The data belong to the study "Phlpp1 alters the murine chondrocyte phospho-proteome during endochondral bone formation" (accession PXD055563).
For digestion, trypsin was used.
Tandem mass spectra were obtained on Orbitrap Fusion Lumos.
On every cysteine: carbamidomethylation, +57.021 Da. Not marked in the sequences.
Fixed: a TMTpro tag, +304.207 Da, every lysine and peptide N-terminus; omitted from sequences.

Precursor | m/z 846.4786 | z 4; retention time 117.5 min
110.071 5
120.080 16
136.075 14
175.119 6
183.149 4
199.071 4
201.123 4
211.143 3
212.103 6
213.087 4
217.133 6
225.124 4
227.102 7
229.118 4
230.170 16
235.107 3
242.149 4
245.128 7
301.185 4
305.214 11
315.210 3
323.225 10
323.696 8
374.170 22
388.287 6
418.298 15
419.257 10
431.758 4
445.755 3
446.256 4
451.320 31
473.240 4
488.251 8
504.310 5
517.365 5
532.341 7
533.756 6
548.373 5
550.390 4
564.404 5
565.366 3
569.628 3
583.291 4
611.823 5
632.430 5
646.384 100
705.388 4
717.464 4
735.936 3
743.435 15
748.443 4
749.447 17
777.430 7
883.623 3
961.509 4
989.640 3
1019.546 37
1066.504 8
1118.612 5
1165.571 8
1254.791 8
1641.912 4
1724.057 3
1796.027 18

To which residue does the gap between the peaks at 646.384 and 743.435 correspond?
Gap: 97.051 | Match: proline (P) | Residue mass: 97.053

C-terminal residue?
K = lysine.

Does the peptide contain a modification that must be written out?
No reportable modification.

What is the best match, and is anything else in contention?
NLNPFEVLQIDPEVTDEEIKK
Probability correct: 0.99
Competing matches: nothing close

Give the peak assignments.
120.080 is immonium F | 201.123 is int VT | 212.103 is int NP | 213.087 is int DP | 217.133 is int PF-28 | 227.102 is int PE | 229.118 is int EV | 242.149 is int LQ | 245.128 is int PF | 305.214 is whole tag | 374.170 is int PFE | 419.257 is b1 | 451.320 is y1 | 473.240 is int PFEV | 532.341 is b2 | 646.384 is b3 | 735.936 is y7(2+) | 743.435 is b4 | 883.623 is y2 | 1019.546 is b6 | 1118.612 is b7 | 1254.791 is y5 | 1796.027 is y10